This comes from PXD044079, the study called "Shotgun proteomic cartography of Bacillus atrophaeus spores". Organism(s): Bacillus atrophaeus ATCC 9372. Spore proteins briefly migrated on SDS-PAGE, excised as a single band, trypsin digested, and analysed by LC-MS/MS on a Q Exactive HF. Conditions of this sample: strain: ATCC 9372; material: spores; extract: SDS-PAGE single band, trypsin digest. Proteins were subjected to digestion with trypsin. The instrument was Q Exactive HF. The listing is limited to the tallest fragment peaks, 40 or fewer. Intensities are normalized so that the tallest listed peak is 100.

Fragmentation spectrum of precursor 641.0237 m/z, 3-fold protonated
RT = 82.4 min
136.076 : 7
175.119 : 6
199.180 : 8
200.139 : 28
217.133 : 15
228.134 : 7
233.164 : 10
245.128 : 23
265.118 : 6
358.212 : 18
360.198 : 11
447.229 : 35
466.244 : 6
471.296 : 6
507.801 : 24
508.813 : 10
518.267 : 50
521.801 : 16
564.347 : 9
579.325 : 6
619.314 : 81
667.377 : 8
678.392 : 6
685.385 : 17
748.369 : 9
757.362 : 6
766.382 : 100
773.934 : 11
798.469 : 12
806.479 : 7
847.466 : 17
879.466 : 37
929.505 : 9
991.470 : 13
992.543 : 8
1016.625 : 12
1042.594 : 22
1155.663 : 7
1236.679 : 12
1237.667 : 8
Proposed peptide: AKEEKVPFIIFTASGGAR, probability 99%
Formula: C88H141N23O25; Calculated monoisotopic mass: 1920.0469 Da; Precursor mass error: +1.2 ppm; Share of listed intensity explained: 74%; Backbone bonds with an ion: 10 of 17; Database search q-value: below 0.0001; Organism: Bacillus atrophaeus; Neutral mass: 1920.049 Da; Order not shown by the fragments: A1-K2, E3-V6, P7-F8, G15-A17
Peaks accounted for: 175.119 [y1], 200.139 [b2], 217.133 [internal PF-CO], 245.128 [internal PF], 358.212 [internal PFI], 360.198 [y4], 447.229 [y5], 471.296 [internal PFII], 518.267 [y6], 521.801 [b9++], 619.314 [y7], 667.377 [b6-H2O], 685.385 [b6], 748.369 [y8-H2O], 766.382 [y8], 879.466 [y9], 929.505 [b8], 992.543 [y10], 1042.594 [b9], 1155.663 [b10], 1236.679 [y12]